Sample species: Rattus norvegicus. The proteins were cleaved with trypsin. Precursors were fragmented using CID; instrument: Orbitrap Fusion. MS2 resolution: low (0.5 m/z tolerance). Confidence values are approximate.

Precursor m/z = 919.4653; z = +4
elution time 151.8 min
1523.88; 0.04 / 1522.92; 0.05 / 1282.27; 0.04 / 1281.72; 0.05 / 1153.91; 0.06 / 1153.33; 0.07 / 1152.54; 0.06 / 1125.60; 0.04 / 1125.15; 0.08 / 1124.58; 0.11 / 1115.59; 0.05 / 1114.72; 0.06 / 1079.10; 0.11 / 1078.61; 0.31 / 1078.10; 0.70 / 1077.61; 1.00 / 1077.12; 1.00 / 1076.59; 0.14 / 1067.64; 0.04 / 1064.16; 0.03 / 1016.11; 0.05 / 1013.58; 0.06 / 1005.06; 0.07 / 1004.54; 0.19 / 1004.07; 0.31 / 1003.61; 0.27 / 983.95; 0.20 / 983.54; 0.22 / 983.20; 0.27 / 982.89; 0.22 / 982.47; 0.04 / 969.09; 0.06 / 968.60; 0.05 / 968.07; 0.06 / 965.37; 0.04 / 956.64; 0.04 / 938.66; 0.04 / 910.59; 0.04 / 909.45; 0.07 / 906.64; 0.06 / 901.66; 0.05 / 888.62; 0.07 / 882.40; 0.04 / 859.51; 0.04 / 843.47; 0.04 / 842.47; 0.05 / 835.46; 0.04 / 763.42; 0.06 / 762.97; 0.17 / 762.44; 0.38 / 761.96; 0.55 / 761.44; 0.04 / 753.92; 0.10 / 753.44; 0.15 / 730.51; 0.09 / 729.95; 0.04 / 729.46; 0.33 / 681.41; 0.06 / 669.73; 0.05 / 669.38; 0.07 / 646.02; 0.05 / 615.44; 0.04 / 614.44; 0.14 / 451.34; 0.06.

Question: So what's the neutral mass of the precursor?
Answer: By the relation M = (m/z − 1.00728) × 4, M is 3673.832 Da.

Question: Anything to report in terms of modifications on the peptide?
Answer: Yes, the peptide is modified: an iTRAQ 8-plex tag on the N-terminus, an iTRAQ 8-plex tag on K3 and an iTRAQ 8-plex tag on K24.

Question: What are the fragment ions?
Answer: y1 +K(+304.21) (451.34) | y2 +Y (614.44) | y3 +D (729.46) | y4 +L (842.47) | y5 +N (956.64) | y6 +G (1013.58) | y7 +T (1114.72) | y11^2+ (761.96) | y12^2+ +F (835.46) | y14^2+ +AA (906.64) | b11^2+ (968.07) | b12^2+ +A (1003.61) | b13^2+ +F (1077.12) | y7 13C (1115.59)

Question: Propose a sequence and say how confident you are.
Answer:
* (+304.21)-FSK(+304.21)EEIDQMFAAFPPDVTGNLDYK(+304.21) (99%)

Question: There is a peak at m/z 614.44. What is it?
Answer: m/z 614.44 is y2: the last 2 residues (YK), charge 1+.